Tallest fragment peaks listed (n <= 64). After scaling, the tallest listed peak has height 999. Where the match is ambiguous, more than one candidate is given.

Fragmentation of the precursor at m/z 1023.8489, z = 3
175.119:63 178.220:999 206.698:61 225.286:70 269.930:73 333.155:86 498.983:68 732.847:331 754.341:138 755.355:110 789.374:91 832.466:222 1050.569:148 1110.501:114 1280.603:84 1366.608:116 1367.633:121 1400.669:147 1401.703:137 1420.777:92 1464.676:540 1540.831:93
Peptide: NAFFK[GG]DLTSIQLLPSGEM[Oxidation]DPNFISVR (probable)
Modifications: a diglycine remnant of ubiquitin on K5 and oxidation on M18; Elemental formula: C137H213N35O43S; Calculated mass: 3068.5277 Da; Precursor error: -0.9 ppm; Intensity explained: 39%; Bonds covered: 7 of 25; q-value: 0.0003; Protein: Rab3 GTPase-activating protein non-catalytic subunit (RAB3GAP2, Q9H2M9); Organism: Homo sapiens; Neutral mass: 3068.525 Da
What each peak is:
175.119 63 y1
178.220 999 ?
206.698 61 ?
225.286 70 ?
269.930 73 ?
333.155 86 b3
498.983 68 ?
732.847 331 y13^2+
754.341 138 ?
755.355 110 ?
789.374 91 y14^2+
832.466 222 y7
1050.569 148 ?
1110.501 114 ?
1280.603 84 y11
1366.608 116 ?
1367.633 121 y12
1400.669 147 ?
1401.703 137 ?
1420.777 92 ?
1464.676 540 y13
1540.831 93 ?

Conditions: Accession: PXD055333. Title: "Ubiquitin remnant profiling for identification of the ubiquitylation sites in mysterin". Source species: Homo sapiens. Experimental condition: strain: HEK293T; material: cells; genotype: mysterin RING finger mutant (H4014N) overexpression; extract: K-ε-GG ubiquitin remnant peptide enrichment. Digestion of the proteins employed trypsin. Fragmentation was carried out by HCD, with Orbitrap Fusion Lumos as the instrument.